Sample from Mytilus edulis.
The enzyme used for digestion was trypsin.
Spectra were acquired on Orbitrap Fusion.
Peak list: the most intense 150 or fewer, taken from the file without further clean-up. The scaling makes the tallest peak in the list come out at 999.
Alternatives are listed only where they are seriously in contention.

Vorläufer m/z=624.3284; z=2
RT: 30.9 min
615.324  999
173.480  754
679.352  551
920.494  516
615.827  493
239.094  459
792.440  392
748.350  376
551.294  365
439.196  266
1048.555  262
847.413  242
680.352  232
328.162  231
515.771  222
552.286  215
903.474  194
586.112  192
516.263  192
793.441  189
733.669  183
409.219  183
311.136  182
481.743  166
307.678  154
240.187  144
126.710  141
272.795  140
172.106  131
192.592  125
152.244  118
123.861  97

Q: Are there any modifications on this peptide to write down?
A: Negative.

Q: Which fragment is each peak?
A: {"409.219": "y(3)+ +YAR", "551.294": "y(5)+ +AA", "679.352": "y(6)+ +Q", "792.440": "y(7)+ +L", "920.494": "y(8)+ +Q", "1048.555": "y(9)+ +Q", "328.162": "b(3)+ +QAQ", "903.474": "y(8)-NH3+", "516.263": "y(9)-NH3++", "311.136": "b(3)-NH3+", "439.196": "b(4)-NH3+", "172.106": "a(2)+", "615.324": "p-H2O++", "615.827": "p-H2O++ isotope", "680.352": "y(6)+ isotope", "793.441": "y(7)+ isotope"}

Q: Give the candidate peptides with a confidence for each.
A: QAQQLQAAYAR (99%)